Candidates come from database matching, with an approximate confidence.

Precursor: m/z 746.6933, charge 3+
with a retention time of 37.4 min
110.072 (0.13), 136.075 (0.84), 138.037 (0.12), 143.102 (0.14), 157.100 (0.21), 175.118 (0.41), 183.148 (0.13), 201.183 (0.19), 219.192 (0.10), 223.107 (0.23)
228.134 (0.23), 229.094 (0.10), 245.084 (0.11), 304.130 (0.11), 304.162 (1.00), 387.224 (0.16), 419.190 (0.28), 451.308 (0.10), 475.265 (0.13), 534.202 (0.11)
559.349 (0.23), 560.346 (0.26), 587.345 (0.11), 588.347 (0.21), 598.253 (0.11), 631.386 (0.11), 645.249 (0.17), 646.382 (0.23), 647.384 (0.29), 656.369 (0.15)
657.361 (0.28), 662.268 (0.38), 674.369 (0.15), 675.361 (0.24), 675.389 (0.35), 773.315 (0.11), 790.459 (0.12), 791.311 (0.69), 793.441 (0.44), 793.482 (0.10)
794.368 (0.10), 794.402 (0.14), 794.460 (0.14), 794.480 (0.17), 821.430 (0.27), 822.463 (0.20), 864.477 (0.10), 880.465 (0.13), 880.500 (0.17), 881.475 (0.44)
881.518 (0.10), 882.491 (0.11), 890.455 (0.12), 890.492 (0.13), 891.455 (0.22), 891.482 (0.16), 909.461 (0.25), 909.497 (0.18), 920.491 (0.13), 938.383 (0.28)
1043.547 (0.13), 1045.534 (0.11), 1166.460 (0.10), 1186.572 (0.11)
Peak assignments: {"175.12": "y1 +R", "790.46": "y8", "674.37": "y13++", "864.48": "y17++", "598.25": "b5", "794.40": "b7 +PV", "891.46": "b8 +P", "387.22": "y8-NH3++", "110.07": "immonium H"}
Best hit: IMEHSPVPMSPLESLASSAVR (75%)
Observed mass: 2237.058 Da

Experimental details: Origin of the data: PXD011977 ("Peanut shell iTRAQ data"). The sample was prepared from Arachis hypogaea. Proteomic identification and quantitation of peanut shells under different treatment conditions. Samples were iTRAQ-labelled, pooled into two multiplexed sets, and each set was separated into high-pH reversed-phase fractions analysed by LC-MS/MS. Sample conditions: run type: fraction series; material: shell; extract: high-pH reversed-phase peptide fraction; itraq channels: mixed treatment conditions. The proteins were cleaved with trypsin. MS/MS acquired on TripleTOF 5600.